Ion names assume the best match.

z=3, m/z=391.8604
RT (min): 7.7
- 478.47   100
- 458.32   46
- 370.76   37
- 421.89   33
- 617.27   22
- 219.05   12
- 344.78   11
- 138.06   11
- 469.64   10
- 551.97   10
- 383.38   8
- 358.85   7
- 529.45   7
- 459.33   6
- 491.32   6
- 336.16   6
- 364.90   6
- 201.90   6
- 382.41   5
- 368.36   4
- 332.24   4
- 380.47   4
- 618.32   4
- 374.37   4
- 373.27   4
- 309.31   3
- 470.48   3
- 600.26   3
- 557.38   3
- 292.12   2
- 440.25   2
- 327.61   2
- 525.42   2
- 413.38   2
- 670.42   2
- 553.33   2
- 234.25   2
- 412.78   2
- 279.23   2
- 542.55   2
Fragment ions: 458.32 is y(4), 557.38 is y(5), 336.16 is y(6) 2+, 421.89 is y(8) 2+, 478.47 is y(9) 2+, 551.97 is y(10) 2+, 219.05 is b(2), 332.24 is b(3), 617.27 is b(6), 309.31 is b(6) 2+, 358.85 is b(7) 2+, 440.25 is y(4)-H2O, 469.64 is y(9)-H2O 2+ or y(9)-NH3 2+, 459.33 is y(4) iso1, 618.32 is b(6) iso1
Peptide call: AM(+15.99)IGNNVSHSK (prob. 0.99)
Modified residues: oxidation on M2 | Chemical formula: C47H80N16O17S | Precursor error: -1.2 ppm | Matched intensity: 66% | Organism: Bacteroides thetaiotaomicron

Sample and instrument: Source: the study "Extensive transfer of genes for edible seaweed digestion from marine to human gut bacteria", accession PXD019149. organism=Bacteroides thetaiotaomicron. Recorded for this sample: strain: 3731. Protease for the digest: trypsin. Acquisition: CID on LTQ Orbitrap Classic. Low-resolution MS/MS; allow 0.5 m/z on fragment masses.